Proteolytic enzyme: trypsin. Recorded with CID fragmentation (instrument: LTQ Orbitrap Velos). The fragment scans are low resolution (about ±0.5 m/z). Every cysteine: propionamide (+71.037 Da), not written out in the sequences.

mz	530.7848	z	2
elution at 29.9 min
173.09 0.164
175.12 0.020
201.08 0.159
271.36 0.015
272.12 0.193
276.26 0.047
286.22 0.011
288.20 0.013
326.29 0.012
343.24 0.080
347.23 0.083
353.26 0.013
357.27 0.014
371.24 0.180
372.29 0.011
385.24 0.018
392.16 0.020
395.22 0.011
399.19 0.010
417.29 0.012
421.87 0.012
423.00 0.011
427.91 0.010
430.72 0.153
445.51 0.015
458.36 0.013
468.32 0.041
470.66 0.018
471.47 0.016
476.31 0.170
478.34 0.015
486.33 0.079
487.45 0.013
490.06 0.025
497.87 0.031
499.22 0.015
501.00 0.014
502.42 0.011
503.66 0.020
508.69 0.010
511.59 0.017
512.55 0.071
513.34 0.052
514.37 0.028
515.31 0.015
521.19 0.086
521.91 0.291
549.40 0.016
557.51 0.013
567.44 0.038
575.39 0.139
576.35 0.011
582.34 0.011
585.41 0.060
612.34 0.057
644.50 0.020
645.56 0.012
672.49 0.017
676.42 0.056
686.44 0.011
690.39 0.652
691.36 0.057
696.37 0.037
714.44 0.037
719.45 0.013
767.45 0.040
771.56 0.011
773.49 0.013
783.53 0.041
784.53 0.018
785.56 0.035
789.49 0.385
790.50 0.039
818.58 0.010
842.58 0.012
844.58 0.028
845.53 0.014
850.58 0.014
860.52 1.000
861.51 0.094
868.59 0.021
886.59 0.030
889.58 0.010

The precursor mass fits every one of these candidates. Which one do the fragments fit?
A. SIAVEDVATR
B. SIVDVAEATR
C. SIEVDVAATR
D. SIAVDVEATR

Selected: D, SIAVDVEATR. Ion types: b and y; matched: 15 for A, 13 for B, 10 for C and 19 for D.

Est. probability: 99%
Fragment matches:
| m/z | ion |
|---|---|
| 173.09 | a2 |
| 175.12 | y1 |
| 201.08 | b2 |
| 272.12 | b3 |
| 276.26 | y2 |
| 343.24 | a4 |
| 347.23 | y3 |
| 371.24 | b4 |
| 372.29 | b4 isotope |
| 430.72 | y8^2 |
| 468.32 | b5-H2O |
| 476.31 | y4 |
| 486.33 | b5 |
| 487.45 | b5 isotope |
| 521.91 | parent-H2O^2 |
| 567.44 | b6-H2O |
| 575.39 | y5 |
| 576.35 | y5 isotope |
| 585.41 | b6 |
| 690.39 | y6 |
| 691.36 | y6 isotope |
| 696.37 | b7-H2O |
| 714.44 | b7 |
| 767.45 | b8-H2O |
| 785.56 | b8 |
| 789.49 | y7 |
| 790.50 | y7 isotope |
| 860.52 | y8 |
| 861.51 | y8 isotope |
| 868.59 | b9-H2O |
| 886.59 | b9 |